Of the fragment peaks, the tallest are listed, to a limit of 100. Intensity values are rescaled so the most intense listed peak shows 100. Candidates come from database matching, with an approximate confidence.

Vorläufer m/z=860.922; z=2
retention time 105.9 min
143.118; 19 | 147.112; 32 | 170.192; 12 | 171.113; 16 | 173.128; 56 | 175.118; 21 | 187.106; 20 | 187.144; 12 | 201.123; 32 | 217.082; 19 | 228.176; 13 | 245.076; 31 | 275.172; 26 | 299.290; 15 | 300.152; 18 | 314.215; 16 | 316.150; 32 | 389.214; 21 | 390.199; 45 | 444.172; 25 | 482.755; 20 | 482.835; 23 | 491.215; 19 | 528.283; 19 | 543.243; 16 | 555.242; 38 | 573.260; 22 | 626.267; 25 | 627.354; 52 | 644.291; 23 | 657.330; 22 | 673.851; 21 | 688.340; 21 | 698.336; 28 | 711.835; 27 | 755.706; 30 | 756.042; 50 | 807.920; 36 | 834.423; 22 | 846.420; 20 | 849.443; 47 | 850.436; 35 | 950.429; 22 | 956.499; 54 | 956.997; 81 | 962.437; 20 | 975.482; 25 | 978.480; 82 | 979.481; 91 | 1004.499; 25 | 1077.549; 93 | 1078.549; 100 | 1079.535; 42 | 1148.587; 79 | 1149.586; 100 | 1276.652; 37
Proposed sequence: SLDEGAAVEFDVVNGAK (almost certain, 99%)
PTMs: none
Molecular formula: C74H117N19O28
Theoretical neutral mass: 1719.8315 Da
Intensity explained: 50%
Bond coverage: 10 of 16
Source protein: Cold-shock DNA-binding domain protein (CLOSTASPAR_04399, C0D553)
Residues: 39-55
Protein's organism: [Clostridium] asparagiforme
Observed mass: 1719.829 Da
Explained peaks:
147.112 y1
173.128 a2
201.123 b2
275.172 y3
300.152 int. AVE
316.150 b3
389.214 y4
491.215 int. VEFD
555.242 b6-H2O
573.260 b6
626.267 b7-H2O
644.291 b7
849.443 y8
978.480 y9
979.481 y9 isotope
1077.549 y10
1078.549 y10 isotope
1148.587 y11
1149.586 y11 isotope
1276.652 y13

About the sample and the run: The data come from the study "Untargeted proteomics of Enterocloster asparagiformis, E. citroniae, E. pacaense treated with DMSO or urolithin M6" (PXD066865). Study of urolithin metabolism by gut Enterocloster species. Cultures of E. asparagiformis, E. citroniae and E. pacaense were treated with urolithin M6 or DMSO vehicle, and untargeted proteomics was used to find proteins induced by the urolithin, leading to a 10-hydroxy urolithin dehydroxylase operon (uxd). Sample details: material: cell lysate; treatment: vehicle (DMSO); time: 4 h. Protease: trypsin. The peptides were measured on Orbitrap Fusion.